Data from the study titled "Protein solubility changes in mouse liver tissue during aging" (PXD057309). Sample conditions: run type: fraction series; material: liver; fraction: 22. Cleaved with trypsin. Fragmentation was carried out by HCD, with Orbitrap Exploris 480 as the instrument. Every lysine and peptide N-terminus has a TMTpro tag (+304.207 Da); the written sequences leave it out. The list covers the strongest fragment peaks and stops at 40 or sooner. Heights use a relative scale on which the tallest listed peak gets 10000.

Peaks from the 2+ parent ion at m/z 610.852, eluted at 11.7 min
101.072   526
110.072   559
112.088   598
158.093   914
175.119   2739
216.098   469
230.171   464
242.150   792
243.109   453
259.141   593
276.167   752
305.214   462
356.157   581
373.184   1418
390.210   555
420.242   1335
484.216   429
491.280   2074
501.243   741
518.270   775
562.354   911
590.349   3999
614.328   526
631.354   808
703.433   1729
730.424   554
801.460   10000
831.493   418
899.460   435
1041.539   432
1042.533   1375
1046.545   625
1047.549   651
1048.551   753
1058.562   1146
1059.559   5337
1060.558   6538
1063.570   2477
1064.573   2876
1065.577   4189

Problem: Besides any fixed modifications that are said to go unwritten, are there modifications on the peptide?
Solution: None to report.

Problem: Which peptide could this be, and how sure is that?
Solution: DAVIQNTR
Posterior probability: 0.99

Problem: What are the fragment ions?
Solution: y1 = 175.12 | y2 = 276.17 | y3 = 390.21 | y4 = 518.27 | y5 = 631.35 | y6 = 730.42 | y7 = 801.46 | b1 = 420.24 | b2 = 491.28 | b3 = 590.35 | b4 = 703.43 | b5 = 831.49 | y1-NH3 = 158.09 | y2-NH3 = 259.14 | y3-NH3 = 373.18 | y4-NH3 = 501.24 | y5-NH3 = 614.33 | a3 = 562.35 | int. NT = 216.10 | int. IQ = 242.15 | int. QN = 243.11 | immonium Q = 101.07 | immonium R-NH3 = 112.09 | intact tag = 305.21